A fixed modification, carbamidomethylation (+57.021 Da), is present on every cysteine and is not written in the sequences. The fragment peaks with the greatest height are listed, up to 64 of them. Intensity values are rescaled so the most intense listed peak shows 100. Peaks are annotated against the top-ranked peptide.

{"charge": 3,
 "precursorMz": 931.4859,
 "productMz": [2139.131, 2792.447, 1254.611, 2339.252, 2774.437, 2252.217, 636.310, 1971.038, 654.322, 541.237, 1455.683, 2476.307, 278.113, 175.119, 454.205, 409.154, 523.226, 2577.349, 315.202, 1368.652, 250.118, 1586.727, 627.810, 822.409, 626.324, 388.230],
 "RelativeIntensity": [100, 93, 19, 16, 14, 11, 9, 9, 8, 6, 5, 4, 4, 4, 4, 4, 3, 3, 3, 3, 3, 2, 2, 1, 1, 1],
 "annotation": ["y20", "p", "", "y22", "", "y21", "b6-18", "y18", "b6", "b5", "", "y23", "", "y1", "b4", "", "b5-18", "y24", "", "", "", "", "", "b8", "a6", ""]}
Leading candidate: SQTHSLPAPEIQAPAVAPPRPQTQDR, 90%
Mods: none | Share of listed intensity explained: 82% | Protein match: Neurosecretory protein VGF (Vgf, Q0VGU4) | Protein positions: 123-148 | Species: Mus musculus

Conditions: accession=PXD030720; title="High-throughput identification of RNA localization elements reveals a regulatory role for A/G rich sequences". Organism: Mus musculus. Experimental condition: material: RNA pull-down eluate from differentiated neuronal cell lysate; extract: desthiobiotinylated RNA affinity purification. Enzymatic digestion was performed using trypsin. MS used: Q Exactive HF. These are deconvoluted peaks, so an ion of higher charge, the precursor included, can appear at its 1+ m/z.